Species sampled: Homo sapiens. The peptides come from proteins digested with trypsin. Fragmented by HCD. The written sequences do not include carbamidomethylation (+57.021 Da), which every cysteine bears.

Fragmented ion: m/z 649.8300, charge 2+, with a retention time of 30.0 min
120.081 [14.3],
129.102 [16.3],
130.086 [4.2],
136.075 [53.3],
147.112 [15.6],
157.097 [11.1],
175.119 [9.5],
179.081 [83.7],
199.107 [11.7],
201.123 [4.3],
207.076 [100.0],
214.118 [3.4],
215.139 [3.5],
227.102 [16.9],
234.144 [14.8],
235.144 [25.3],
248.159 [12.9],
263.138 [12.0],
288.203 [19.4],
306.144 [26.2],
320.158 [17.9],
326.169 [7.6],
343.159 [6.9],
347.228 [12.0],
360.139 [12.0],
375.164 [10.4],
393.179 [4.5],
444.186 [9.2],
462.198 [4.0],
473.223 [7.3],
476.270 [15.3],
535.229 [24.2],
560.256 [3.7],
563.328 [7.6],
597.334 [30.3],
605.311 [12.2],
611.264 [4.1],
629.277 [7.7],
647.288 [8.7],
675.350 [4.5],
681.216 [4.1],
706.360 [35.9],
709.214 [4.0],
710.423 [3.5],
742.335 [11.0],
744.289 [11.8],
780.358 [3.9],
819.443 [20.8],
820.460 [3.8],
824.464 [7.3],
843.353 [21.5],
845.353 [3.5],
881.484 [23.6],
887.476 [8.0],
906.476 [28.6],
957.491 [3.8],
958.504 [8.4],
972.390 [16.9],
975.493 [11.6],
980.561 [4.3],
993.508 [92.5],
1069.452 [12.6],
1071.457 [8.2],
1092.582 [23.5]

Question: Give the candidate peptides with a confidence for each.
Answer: [Carbamyl]-YVSSLTEEISK (prob. 0.99)

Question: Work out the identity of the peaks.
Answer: [(207.076, "b1"), (993.508, "y9"), (179.081, "a1"), (136.075, "imm(Y)"), (706.360, "y6"), (906.476, "y8"), (306.144, "b2"), (1092.582, "y10"), (819.443, "y7"), (129.102, "y1-H2O"), (147.112, "y1"), (476.270, "y4"), (234.144, "y2"), (605.311, "y5"), (347.228, "y3"), (360.139, "TEE internal"), (975.493, "y9-H2O"), (375.164, "b3-H2O"), (473.223, "LTEE internal"), (393.179, "b3"), (201.123, "SL internal"), (130.086, "y1-NH3"), (462.198, "b4-H2O"), (215.139, "LT internal")]